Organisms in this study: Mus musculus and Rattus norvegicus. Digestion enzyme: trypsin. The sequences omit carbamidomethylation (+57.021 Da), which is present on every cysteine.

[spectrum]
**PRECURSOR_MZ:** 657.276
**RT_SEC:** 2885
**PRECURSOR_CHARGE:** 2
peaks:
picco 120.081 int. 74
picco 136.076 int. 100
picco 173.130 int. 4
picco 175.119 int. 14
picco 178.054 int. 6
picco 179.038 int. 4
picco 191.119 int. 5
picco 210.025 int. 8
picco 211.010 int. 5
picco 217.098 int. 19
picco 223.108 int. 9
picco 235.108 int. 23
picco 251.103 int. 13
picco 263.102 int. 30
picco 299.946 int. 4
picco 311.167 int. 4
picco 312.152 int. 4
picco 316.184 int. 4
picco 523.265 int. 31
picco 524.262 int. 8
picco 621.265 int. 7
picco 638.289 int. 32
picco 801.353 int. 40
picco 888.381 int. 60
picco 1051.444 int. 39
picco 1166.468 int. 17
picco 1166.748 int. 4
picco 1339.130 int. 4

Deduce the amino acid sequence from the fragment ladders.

Precursor: m/z 657.276; charge: 2+; neutral mass: 1312.537 Da.

Reading from the C-terminal end, the y series starts at water plus a proton (19.018):
y1 175.119: +156.101 = R
y 523.265: +348.146 = a gap, left open
y 638.289: +115.024 = D
y 801.353: +163.064 = Y
y 888.381: +87.028 = S
y 1051.444: +163.063 = Y
y 1166.468: +115.024 = D
What is left from the last y ion to MH+: 147.08 = F

So far the sequence reads FDYSYD[348.146 Da]R, with masses in place of the unread parts.

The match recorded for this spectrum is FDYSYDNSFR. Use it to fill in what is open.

348.146: NSF, 348.143 by calculation
Calculated mass 1312.536 Da; observed 1312.537 Da.

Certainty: 99%
Fragment matches: 136.08 is imm(Y); 120.08 is imm(F); 888.38 is y7; 801.35 is y6; 1051.44 is y8; 638.29 is y5; 523.27 is y4; 263.10 is b2; 235.11 is a2; 1166.47 is y9; 175.12 is y1; 251.10 is int. YS; 223.11 is int. YS-CO; 621.27 is y5-NH3